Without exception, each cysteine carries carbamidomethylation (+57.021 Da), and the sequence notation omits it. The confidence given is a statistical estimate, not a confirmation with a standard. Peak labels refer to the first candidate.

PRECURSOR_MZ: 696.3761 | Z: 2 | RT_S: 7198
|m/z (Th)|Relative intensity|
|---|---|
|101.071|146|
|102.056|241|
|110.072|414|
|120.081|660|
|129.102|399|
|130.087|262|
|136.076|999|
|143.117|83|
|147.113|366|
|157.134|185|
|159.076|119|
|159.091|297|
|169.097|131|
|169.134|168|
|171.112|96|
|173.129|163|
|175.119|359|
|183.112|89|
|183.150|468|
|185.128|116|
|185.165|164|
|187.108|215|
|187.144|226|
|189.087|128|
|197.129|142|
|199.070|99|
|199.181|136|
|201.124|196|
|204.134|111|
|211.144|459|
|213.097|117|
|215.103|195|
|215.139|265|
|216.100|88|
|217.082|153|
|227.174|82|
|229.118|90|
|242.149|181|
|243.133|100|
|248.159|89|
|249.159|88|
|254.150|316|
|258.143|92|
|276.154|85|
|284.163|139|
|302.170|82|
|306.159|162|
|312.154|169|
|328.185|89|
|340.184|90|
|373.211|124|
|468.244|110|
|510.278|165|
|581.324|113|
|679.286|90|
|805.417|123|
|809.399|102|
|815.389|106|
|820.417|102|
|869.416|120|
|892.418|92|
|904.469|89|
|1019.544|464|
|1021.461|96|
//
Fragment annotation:
* 147.113 = y1
* 276.154 = y2
* 809.399 = y6
* 1019.544 = y8
* 510.278 = y8(2+)
* 159.076 = b2
* 373.211 = b4
* 129.102 = y1-18
* 130.087 = y1-17
* 258.143 = y2-18
* 904.469 = y7-18
* 254.150 = b3-18
* 302.170 = int(SLT)
* 340.184 = int(PLE)
* 468.244 = int(PLEQ)
* 101.071 = immonium Q
* 102.056 = immonium E
* 136.076 = immonium Y
Top candidate: ASLTPLEQLYEK, likely, 75%; or another sequence or form, long shot, 25%

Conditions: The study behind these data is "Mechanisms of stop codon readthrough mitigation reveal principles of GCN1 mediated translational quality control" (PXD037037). The study's record names Caenorhabditis elegans and Homo sapiens. The digestion used trypsin. The fragmentation method was HCD, and the measurements were made on Q Exactive HF.